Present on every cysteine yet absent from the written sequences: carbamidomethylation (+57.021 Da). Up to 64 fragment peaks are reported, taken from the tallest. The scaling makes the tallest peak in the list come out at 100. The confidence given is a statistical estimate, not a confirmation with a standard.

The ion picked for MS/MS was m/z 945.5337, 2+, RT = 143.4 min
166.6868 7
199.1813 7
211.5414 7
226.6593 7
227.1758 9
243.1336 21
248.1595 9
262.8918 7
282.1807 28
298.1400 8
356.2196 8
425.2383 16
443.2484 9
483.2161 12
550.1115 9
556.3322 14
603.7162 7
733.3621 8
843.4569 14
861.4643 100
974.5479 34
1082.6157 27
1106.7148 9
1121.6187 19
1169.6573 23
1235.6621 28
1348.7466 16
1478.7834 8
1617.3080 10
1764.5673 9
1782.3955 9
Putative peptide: VSLLELNFLPTSGSALTK 90%
PTMs: none
Formula: C86H144N20O27
Error: +1.0 ppm
Share of listed intensity explained: 61%
Protein match: 26S proteasome non-ATPase regulatory subunit 8 (PSMD8, A0A671XM59)
Residues: 36-53
Taxon: Sparus aurata
Residues whose order the peaks leave open: V1-E5, P10-L16, T17-K18
Explained peaks: internal LL-CO = 199.1813, internal LL = 227.1758, internal LE = 243.1336, y2 = 248.1595, b3-H2O = 282.1807, internal LLE = 356.2196, internal SLLE = 443.2484, y9-H2O = 843.4569, y9 = 861.4643, y10 = 974.5479, y11 = 1121.6187, y12 = 1235.6621, y13 = 1348.7466

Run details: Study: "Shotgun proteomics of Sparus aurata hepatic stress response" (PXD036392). The sample is from Sparus aurata. The digest was prepared with trypsin. For these measurements the instrument was Q Exactive.